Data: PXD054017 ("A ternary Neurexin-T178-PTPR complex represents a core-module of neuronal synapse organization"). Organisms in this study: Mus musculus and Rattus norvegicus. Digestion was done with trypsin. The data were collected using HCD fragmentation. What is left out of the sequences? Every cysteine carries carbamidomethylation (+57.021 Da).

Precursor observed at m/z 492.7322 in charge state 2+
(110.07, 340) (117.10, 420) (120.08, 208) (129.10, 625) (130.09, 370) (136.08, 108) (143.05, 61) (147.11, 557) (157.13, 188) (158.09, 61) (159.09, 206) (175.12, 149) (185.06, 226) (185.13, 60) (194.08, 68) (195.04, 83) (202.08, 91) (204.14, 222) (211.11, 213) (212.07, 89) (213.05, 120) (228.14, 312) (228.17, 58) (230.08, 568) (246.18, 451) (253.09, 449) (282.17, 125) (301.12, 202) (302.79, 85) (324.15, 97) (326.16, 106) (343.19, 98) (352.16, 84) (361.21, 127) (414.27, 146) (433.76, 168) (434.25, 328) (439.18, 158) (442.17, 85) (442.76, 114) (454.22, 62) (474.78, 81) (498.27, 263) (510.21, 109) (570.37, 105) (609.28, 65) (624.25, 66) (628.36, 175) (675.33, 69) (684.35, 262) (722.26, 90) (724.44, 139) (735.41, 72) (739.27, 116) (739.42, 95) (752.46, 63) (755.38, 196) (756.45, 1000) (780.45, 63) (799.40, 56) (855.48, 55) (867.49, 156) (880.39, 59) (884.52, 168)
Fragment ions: 147.11: y1 | 246.18: y2 | 361.21: y3 | 498.27: y4 | 684.35: y5 | 755.38: y6 | 230.08: b2 | 301.12: b3 | 624.25: b5 | 739.27: b6 | 129.10: y1-18 | 130.09: y1-17 | 228.17: y2-18 | 212.07: b2-18 | 213.05: b2-17 | 722.26: b6-17 | 202.08: a2 | 352.16: internal HDV | 439.18: internal WHD | 510.21: internal AWHD | 110.07: imm H | 159.09: imm W
Candidate: DNAWHDVK
Assignment confidence: 0.99
Chemical formula: C43H61N13O14
Calculated monoisotopic mass: 983.4461 Da
Precursor mass error: +3.8 ppm
Measured neutral mass: 983.450 Da
Specificity: one end was not made by the enzyme
Order not shown by the fragments: D1-N2